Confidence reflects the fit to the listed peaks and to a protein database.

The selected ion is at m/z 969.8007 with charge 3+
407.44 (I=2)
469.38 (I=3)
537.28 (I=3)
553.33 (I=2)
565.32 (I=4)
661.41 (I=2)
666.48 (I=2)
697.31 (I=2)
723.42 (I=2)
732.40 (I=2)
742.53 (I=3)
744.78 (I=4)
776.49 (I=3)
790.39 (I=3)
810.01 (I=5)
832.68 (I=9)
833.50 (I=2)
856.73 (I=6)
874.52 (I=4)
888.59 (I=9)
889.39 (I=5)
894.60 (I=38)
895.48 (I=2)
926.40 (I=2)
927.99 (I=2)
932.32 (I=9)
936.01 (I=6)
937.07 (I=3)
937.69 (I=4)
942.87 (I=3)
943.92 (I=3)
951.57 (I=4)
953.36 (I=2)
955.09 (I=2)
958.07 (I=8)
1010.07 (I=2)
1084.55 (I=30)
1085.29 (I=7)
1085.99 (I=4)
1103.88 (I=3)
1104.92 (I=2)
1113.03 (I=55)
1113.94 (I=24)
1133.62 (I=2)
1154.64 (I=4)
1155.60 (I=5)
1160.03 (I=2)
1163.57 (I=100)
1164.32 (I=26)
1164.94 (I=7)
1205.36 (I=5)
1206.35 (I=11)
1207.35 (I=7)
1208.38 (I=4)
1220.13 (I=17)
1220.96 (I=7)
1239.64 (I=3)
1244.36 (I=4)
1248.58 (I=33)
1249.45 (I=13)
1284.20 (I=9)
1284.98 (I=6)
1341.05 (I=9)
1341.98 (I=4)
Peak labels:
b5	469.38
y6	661.41
y7	790.39
y14^2	810.01
b16^2	832.68
y15^2	874.52
y25-H2O^3	888.59
y25^3	894.60
y26^3	932.32
y16^2	942.87
b19^2	1010.07
y19^2	1084.55
y20^2	1113.03
y21^2	1163.57
y22^2	1220.13
y23^2	1248.58
y24^2	1284.20
y25^2	1341.05
Plausible peptides:
- LLNAGITGPEGHEMSRPEEVEAEATNR	0.99
Modifications: none
Chemical formula: C120H195N37O45S
Calculated monoisotopic mass: 2906.3828 Da
Mass error: -0.9 ppm
Share of listed intensity explained: 60%
Cleavages seen: 15 of 26
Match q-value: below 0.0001
From protein: dihydropyrimidinase (BEMITA_LOCUS10538, A0A9P0AHJ5)
Organism: Bemisia tabaci
Order not shown by the fragments: P9-G11, M14-R16, P17-E19, A22-R27

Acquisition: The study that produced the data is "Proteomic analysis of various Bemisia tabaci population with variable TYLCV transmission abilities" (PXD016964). The sample was taken from Bemisia tabaci. Sample details: material: whole adult insects; medium: cotton seedlings. Digested with trypsin. Instrument: LTQ Orbitrap Velos. MS2 resolution: low (0.5 m/z tolerance).